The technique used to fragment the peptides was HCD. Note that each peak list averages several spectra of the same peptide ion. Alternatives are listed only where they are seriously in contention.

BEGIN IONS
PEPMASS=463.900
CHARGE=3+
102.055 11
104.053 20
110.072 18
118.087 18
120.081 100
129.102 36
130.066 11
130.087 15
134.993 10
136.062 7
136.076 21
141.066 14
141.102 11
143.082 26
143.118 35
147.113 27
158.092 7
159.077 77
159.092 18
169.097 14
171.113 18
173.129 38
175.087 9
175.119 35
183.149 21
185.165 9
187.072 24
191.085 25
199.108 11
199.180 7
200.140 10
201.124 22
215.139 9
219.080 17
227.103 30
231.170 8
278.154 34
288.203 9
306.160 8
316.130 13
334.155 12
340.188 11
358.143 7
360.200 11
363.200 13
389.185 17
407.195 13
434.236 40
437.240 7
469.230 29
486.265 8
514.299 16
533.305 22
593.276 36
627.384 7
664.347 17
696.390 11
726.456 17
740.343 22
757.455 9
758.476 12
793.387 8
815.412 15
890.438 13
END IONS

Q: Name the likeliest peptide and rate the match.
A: SMAPLPEMVATSR
Posterior probability: 0.99

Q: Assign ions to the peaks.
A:
| m/z | ion |
|---|---|
| 175.119 | y1 |
| 363.200 | y3 |
| 434.236 | y4 |
| 533.305 | y5 |
| 664.347 | y6 |
| 793.387 | y7 |
| 890.438 | y8 |
| 219.080 | b2 |
| 158.092 | y1-NH3 |
| 191.085 | a2 |
| 102.055 | E immonium |
| 104.053 | M immonium |

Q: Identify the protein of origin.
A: Methyl-accepting chemotaxis protein II (tar, P07017), residues 109 to 121.